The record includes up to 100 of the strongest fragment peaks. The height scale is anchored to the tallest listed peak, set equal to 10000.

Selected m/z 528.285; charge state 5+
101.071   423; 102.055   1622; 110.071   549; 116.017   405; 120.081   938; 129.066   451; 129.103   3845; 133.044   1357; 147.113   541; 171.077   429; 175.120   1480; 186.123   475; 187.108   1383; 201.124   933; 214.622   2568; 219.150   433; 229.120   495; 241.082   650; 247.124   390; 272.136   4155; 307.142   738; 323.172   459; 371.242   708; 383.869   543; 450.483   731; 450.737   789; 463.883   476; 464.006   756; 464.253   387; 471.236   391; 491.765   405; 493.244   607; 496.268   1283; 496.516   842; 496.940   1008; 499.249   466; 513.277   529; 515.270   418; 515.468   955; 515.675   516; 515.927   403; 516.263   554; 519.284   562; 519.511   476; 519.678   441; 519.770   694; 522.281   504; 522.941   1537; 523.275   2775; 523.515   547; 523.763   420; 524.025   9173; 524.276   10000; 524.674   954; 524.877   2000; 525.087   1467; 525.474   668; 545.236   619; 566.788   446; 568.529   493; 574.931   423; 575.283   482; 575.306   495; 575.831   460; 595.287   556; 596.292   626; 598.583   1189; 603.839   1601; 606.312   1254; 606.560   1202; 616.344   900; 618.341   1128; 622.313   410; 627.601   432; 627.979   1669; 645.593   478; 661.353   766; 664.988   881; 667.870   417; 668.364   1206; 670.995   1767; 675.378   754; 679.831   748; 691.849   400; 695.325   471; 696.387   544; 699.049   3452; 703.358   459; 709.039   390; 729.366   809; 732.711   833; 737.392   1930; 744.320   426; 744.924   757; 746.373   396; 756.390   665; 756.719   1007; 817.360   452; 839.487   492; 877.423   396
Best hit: RRDDAPRPGQPGGQGPRPAGTAAPVR
Est. probability: 90%
Modifications: none; Formula: C109H181N43O34; Theoretical neutral mass: 2636.3756 Da; Matched intensity: 25%; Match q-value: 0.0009; Observed mass: 2636.389 Da; Order taken from the database: R1-D3, P6-Q10, G13-G15, P16-T21, P24-V25
Fragment assignments: immonium Q 101.071 | y1 175.120 | y3++ 186.123 | b3++ 214.622 | b4++ 272.136 | y3 371.242 | b10+++ 383.869 | y16+++ 496.940 | b15+++ 515.927 | b15+++ isotope 516.263 | p-NH3^5 524.877 | b10-NH3++ 566.788 | b10++ 575.306 | b5-H2O 596.292 | y14++ 667.870 | y21+++ 675.378 | y15++ 696.387 | y22+++ 699.049 | b21+++ 709.039 | b22+++ 732.711 | y23+++ 737.392 | b23+++ 756.390 | b23+++ isotope 756.719

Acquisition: Sample conditions: material: tempeh; extract: SDS lysate, S-Trap tryptic peptides. Enzymatic digestion was performed using trypsin. Acquisition details: instrument Orbitrap Exploris 480, fragmentation HCD.